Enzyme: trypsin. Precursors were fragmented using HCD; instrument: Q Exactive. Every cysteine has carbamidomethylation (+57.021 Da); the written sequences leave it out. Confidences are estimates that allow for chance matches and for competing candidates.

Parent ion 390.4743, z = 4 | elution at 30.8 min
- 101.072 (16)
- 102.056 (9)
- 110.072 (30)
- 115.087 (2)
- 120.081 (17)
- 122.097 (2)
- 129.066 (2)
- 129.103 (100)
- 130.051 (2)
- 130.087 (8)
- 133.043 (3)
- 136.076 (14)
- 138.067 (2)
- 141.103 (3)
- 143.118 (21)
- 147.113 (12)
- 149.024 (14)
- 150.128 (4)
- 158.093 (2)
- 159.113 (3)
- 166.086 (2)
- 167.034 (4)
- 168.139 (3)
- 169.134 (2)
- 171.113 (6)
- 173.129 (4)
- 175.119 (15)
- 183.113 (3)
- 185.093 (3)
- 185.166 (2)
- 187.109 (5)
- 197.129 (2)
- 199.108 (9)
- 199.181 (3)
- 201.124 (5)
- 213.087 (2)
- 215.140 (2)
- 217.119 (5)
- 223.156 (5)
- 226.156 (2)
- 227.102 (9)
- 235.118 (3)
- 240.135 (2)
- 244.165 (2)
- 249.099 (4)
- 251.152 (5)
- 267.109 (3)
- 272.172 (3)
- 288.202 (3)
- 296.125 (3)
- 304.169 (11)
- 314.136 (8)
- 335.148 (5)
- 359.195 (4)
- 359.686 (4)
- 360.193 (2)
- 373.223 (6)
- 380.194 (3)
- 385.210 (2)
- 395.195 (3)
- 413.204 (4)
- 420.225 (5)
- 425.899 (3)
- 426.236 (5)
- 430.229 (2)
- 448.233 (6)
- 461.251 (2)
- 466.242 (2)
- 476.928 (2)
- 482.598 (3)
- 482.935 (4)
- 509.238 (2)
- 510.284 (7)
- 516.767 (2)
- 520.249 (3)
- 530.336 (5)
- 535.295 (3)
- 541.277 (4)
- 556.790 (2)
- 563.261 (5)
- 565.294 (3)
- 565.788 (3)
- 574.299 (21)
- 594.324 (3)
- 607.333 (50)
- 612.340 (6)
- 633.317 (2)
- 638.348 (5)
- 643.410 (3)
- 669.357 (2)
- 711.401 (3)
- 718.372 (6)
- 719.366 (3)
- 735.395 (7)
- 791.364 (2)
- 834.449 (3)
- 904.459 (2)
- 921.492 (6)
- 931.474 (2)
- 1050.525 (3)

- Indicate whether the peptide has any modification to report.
  No, none to report.

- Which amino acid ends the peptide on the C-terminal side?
  Threonine (T)

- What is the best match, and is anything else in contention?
  LGIKPESVQPHRPT
Posterior probability: 99%

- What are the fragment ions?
  Q immonium (101.072) | y1-H2O (102.056) | H immonium (110.072) | a2 (143.118) | b2 (171.113) | y2-H2O (199.108) | y2 (217.119) | int PES-H2O (296.125) | y5^2 (304.169) | int PES (314.136) | y6-H2O^2 (359.195) | y6-NH3^2 (359.686) | y3 (373.223) | int PESV (413.204) | y11^3 (425.899) | y11^3 isotope (426.236) | y8^2 (461.251) | y13^3 (482.598) | y13^3 isotope (482.935) | y4 (510.284) | y9-H2O^2 (516.767) | y10-H2O^2 (565.294) | y10-NH3^2 (565.788) | y10^2 (574.299) | y5 (607.333) | y11^2 (638.348) | b13-H2O^2 (711.401) | y6-NH3 (718.372) | y6 (735.395) | y7 (834.449) | y8-NH3 (904.459) | y8 (921.492) | y9 (1050.525)

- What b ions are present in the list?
  b2.

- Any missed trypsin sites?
  No site was missed.